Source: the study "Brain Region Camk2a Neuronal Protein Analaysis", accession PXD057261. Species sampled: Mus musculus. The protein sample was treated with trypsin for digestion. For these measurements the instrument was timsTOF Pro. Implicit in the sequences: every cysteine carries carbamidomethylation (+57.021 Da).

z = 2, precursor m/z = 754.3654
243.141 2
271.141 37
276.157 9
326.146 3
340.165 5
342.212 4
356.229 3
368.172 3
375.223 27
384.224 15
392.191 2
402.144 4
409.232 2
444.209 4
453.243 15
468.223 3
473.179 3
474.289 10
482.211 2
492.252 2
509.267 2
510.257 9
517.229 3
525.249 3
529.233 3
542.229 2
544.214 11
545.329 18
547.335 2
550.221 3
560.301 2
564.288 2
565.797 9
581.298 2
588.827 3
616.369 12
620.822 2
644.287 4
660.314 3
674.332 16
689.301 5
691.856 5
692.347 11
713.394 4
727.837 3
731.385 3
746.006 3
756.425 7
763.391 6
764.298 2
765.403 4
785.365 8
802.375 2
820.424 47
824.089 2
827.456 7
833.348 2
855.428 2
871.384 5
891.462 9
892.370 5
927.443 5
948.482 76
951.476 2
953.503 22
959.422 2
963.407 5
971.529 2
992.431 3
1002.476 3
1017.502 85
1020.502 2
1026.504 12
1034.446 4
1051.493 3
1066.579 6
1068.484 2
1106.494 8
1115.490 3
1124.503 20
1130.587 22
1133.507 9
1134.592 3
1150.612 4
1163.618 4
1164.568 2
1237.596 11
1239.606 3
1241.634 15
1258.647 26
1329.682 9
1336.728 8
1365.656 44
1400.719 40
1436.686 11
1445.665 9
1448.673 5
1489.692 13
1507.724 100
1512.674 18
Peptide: AAQLCGAGM[+31.9898]AAVVEK
Chance of being right: 0.85
Competing matches: other, probability 0.15
Formula: C61H106N18O22S2 | Monoisotopic mass: 1506.7170 Da | Precursor mass error: -0.5 ppm | Share of listed intensity explained: 36% | Cleavages seen: 9 of 14 | Measured neutral mass: 1506.716 Da
Fragment matches:
precursor+ 1507.72
y13+ 1365.66
b3+ 271.14
y3+ 375.22
y11+ 1124.50
y5+ 545.33
y13-H2O++ 674.33
b4+ 384.22
y6+ 616.37
y12+ 1237.60
y14+ 1436.69
y4+ 474.29
y2+ 276.16
b12+ 1133.51
y11-H2O+ 1106.49
b10+ 963.41
b9+ 892.37
b11+ 1034.45
a4+ 356.23
b12-H2O+ 1115.49
a3+ 243.14